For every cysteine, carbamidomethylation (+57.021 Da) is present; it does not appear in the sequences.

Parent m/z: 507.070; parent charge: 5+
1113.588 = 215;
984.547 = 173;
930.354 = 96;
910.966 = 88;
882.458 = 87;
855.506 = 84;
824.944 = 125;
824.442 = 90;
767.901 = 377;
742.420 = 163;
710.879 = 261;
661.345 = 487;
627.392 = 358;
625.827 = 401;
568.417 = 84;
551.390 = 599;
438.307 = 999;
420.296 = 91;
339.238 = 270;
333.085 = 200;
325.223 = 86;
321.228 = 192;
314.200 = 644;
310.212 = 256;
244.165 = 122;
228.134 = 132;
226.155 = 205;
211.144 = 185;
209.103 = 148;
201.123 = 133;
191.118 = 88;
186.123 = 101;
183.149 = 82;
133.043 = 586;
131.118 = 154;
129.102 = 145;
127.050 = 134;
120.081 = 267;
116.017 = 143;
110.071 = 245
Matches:
  KPLVLCGDLN[Deamidated]VAHEEIDLRNPK - 75%
  KPLVLCGDLNVAHEEIDLRNPK selected as M+1 - 20%
The 1 Da shift has two readings: isotope or deamidation.
Protein match: DNA repair nuclease/redox regulator APEX1 (APEX1, P27695)
Protein positions: 203-224
Observed mass: 2530.314 Da
Annotation for the leading candidate: y2 244.165 | y5 627.392 | y5 2+ 314.200 | y6 742.420 | y7 855.506 | y8 984.547 | y9 1113.588 | y10 2+ 625.827 | y11 2+ 661.345 | y12 2+ 710.879 | y16 2+ 910.966 | b2 226.155 | b3 339.238 | b4 438.307 | b5 551.390 | y1-H2O 129.102 | b3-H2O 321.228 | b4-H2O 420.296 | b4-NH3 2+ 211.144 | int AH 209.103 | int PLV 310.212 | int CGD 333.085 | immonium H 110.071 | immonium C(cam) 133.043

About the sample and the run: This sample is of Homo sapiens origin. Conditions of this sample: strain: HEK293; material: cells; extract: total proteome; method: SILAC labelling; fraction: 07. Cleaved with trypsin. How were the ions fragmented? By HCD.